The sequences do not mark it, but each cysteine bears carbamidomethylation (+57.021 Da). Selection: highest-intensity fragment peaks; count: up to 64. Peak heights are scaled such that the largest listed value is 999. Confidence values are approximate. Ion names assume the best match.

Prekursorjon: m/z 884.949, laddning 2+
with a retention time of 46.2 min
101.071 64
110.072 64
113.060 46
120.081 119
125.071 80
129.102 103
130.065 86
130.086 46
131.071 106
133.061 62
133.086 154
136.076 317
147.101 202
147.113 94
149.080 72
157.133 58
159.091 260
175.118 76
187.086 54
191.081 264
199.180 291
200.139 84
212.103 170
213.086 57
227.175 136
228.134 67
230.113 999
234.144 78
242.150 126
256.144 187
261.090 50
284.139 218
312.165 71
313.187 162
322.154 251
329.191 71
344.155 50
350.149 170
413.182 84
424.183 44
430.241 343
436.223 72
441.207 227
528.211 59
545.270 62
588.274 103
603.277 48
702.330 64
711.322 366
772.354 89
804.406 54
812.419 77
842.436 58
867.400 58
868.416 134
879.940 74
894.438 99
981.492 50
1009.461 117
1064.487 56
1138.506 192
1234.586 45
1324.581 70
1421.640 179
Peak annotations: {"230.113": "y2", "441.207": "y4", "212.103": "y2-H2O", "313.187": "b3", "242.150": "b2", "120.081": "Imm-F", "588.274": "y5", "812.419": "b7", "101.071": "Imm-Q", "133.061": "y1", "213.086": "y2-NH3", "344.155": "y3", "424.183": "y4-NH3"}
Proposed peptide: IQAIQEELQQFPNPN, 0.99
Calculated monoisotopic mass: 1767.8792 Da; Explained intensity: 27%; Protein: ATP synthase protein MI25 (ATP4, Q04613); Taxon: Arabidopsis thaliana; Stretches of unproven order: I1-Q2, I4-E7, L8-Q10

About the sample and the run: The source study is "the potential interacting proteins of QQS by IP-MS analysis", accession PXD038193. Sample: Arabidopsis thaliana. Conditions of this sample: material: anthers; time: flower stage 12-15; genotype: QQS overexpression (35S:QQS-GFP); extract: anti-GFP immunoprecipitation. Protease: trypsin. Setup: LTQ, HCD.